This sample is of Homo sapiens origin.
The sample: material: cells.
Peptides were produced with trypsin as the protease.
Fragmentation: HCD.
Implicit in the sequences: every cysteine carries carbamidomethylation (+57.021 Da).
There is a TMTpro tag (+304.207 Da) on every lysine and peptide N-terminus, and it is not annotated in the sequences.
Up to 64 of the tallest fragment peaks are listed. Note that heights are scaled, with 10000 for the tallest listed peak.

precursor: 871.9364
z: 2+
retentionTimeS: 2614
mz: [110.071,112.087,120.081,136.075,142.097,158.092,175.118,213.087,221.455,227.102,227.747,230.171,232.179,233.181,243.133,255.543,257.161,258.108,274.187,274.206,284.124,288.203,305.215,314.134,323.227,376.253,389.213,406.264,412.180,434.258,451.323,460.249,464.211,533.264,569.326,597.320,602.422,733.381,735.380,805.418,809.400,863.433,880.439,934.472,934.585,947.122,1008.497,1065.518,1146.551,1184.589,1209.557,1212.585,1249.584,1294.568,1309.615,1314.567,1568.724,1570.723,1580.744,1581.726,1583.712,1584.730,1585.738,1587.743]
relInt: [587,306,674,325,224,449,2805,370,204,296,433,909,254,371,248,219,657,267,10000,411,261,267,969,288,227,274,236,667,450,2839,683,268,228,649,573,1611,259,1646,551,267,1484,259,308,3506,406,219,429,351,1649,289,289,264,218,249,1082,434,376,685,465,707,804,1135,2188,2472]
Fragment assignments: 274.187: y2; 934.472: y9; 434.258: b1; 175.118: y1; 1146.551: y11; 597.320: b2; 809.400: b4; 1309.615: y12; 305.215: intact tag; 120.081: immonium F; 406.264: a1; 257.161: y2-NH3; 569.326: a2; 735.380: y7; 412.180: int(PDAQ); 158.092: y1-NH3; 1008.497: b6; 213.087: int(PD); 1065.518: b7; 136.075: immonium Y; 880.439: b5; 112.087: immonium R-NH3; 1184.589: a8; 460.249: y4; 258.108: int(AAD); 1212.585: b8; 284.124: int(PDA); 863.433: y8; 389.213: y3
Best match: EYPDAQGFAADVR, very strong
Precursor mass error: -0.8 ppm; Backbone bonds with an ion: 11 of 12; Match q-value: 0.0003; From protein: Bromodomain-containing protein 3 (BRD3, Q15059); Location: 369-381; Taxon: Homo sapiens; Order not fixed by the main ion series: P3-D4